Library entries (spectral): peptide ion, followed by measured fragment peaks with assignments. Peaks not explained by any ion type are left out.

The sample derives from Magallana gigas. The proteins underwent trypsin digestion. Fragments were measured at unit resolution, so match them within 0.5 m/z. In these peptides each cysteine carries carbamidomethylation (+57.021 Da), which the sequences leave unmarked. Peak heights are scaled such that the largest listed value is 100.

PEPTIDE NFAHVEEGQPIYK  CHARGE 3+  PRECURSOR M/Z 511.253
234.21 13 a2
262.17 8 b2
520.39 21 y4
521.37 7 y4 isotope
627.09 14 y11-18(2+)
636.09 100 y11(2+)
705.46 4 y6
709.67 13 y12(2+)
How sure: 0.85